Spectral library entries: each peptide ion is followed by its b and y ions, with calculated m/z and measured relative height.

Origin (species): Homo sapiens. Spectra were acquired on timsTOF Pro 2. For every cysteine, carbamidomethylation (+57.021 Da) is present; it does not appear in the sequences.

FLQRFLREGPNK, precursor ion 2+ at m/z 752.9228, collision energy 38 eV
261.156 951 y2
415.230 690 y4
544.273 963 y5
545.319 690 b4
813.458 999 y7
961.573 500 b7
1090.616 511 b8
1116.627 738 y9
1358.733 714 b11

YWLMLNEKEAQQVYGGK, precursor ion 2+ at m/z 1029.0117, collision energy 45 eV
261.156 628 y3
350.150 698 b2
463.234 999 b3
523.287 230 y5
1107.579 230 y10
1236.622 224 y11
1350.665 359 y12
1406.677 250 b11
1463.749 371 y13
1534.736 58 b12

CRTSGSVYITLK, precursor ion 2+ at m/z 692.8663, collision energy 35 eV
361.245 999 y3
649.272 305 b6
748.341 617 b7
911.404 388 b8
1024.488 433 b9
1125.536 293 b10

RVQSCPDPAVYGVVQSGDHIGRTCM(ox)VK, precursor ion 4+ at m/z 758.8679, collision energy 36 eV
384.235 554 b3
422.193 484 b7^2
470.719 725 b8^2
506.237 649 b9^2
555.772 649 b10^2
631.298 611 b5
645.308 656 y11^2
688.824 560 y12^2
715.348 617 b13^2
802.388 687 y14^2
843.378 623 b7
851.922 827 y15^2
872.428 121 b16^2
880.433 999 y16^2
961.964 535 y17^2
1011.468 350 b9
1011.498 732 y18^2
1110.536 274 b10
1112.034 643 b21^2
1117.561 395 y9

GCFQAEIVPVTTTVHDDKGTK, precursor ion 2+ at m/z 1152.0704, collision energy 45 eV
433.277 956 y4
800.390 767 y7
806.350 536 b7
905.419 999 b8
1101.540 579 b10
1398.722 970 y13

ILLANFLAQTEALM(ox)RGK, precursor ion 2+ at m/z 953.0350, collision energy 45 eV
340.259 999 b3
360.235 335 y3
411.297 471 b4
507.271 596 y4
525.340 312 b5
620.355 414 y5
672.408 386 b6
691.392 79 y6
785.492 210 b7
820.435 749 y7
921.482 624 y8
984.588 363 b9
1049.541 363 y9
1085.635 312 b10
1120.578 295 y10
1233.662 307 y11
1380.730 295 y12
1494.773 255 y13

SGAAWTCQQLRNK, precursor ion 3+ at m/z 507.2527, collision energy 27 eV
216.098 370 b3
261.156 205 y2
287.135 370 b4
417.257 195 y3
473.748 279 y7^2
524.272 518 y8^2
530.341 461 y4
617.311 653 y9^2
652.830 999 y10^2
658.399 30 y5
688.349 370 y11^2
716.859 394 y12^2
734.293 215 b7
786.458 579 y6
946.489 293 y7
1047.536 313 y8

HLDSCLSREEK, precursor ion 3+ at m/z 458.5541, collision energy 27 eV
251.150 999 b2
276.155 883 y2
366.177 370 b3
381.211 721 y6^2
453.209 259 b4
485.232 402 b8^2
504.743 509 y8^2
561.299 416 y4
562.256 699 y9^2
613.240 361 b5
614.275 870 b10^2
618.798 870 y10^2
648.331 754 y5
726.324 310 b6
761.415 296 y6
921.446 439 y7
1008.478 421 y8
1123.505 254 y9

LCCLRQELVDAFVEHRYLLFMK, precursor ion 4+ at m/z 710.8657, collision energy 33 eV
274.122 211 b2
352.173 386 b5^2
425.222 215 y3
434.153 185 b3
480.723 999 b7^2
537.265 485 b8^2
554.310 348 y8^2
586.799 206 b9^2
618.832 294 y9^2
644.313 279 b10^2
651.390 220 y5
741.900 279 y11^2
753.366 102 b12^2
777.419 28 y12^2
831.396 244 b6
834.932 743 y13^2
867.421 104 b14^2
884.466 360 y14^2
960.439 206 b7
970.554 78 y7
1069.559 196 y17^2
1073.523 230 b8
1107.613 156 y8
1282.151 147 b20^2
1553.830 116 y12

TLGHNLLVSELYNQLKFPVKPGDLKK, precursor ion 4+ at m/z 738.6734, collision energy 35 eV
329.200 999 y6^2
375.219 554 b7^2
388.292 687 y3
409.219 694 b4
424.753 668 b8^2
491.308 604 y9^2
503.319 503 y4
523.262 554 b5
560.340 414 y5
628.890 528 y11^2
636.346 541 b6
657.393 127 y6
685.432 312 y12^2
749.430 401 b7
785.488 681 y7
791.915 744 b14^2
806.483 725 y14^2
848.457 350 b15^2
848.499 496 b8
884.556 83 y8
888.014 611 y15^2
912.504 859 b16^2
935.531 134 b9
944.556 910 y16^2
981.609 57 y9
986.039 916 b17^2
1009.078 770 y17^2
1052.594 293 y18^2
1064.573 815 b10
1102.128 509 y19^2
1177.658 363 b11
1256.772 229 y11
1369.857 274 y12

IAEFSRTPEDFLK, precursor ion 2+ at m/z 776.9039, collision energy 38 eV
260.197 678 y2
407.265 733 y3
522.292 999 y4
651.335 843 y5
748.388 614 y6
805.420 422 b7
1005.536 82 y8
1031.516 422 b9
1146.543 339 b10
1239.637 614 y10
1293.611 376 b11
1368.679 211 y11
1406.695 486 b12

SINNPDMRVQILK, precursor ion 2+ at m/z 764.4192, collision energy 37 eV
260.197 894 y2
373.281 859 y3
429.209 955 b4
501.340 500 y4
526.262 999 b5
600.408 639 y5
641.289 710 b6
756.509 631 y6
772.329 675 b7
887.549 158 y7
928.431 430 b8
1002.576 254 y8
1027.499 946 b9
1099.629 929 y9
1155.557 517 b10
1213.672 579 y10
1268.642 491 b11
1327.715 614 y11
1381.726 639 b12